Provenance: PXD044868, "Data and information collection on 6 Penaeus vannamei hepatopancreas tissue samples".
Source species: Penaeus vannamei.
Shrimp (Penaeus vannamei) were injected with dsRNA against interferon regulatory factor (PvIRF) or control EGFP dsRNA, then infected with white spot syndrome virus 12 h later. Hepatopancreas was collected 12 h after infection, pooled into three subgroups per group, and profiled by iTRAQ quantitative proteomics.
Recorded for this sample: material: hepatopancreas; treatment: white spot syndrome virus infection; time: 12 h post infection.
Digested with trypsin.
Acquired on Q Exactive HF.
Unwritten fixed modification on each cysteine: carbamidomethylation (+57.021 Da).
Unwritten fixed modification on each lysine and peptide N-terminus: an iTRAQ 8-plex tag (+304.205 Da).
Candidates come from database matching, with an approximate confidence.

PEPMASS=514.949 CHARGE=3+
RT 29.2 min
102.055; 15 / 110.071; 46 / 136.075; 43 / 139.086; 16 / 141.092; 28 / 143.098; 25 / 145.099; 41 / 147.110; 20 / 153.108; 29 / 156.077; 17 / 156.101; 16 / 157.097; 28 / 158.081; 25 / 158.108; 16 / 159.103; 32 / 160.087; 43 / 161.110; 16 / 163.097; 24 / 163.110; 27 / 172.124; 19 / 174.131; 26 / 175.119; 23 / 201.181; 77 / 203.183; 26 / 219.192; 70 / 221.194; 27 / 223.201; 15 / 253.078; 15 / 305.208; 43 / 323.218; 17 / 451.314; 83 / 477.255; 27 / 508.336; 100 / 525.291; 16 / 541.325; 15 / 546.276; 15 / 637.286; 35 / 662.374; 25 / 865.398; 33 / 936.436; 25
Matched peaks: 508.336 y2 | 451.314 y1 | 305.208 whole tag | 637.286 b3 | 865.398 b5 | 477.255 b2 | 936.436 b6
Assignment: GDCLN[Deamidated]AVGK, confident, 98%
Calculated mass: 1541.8333 Da
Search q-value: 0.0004
Protein's organism: Penaeus vannamei
Neutral mass: 1541.825 Da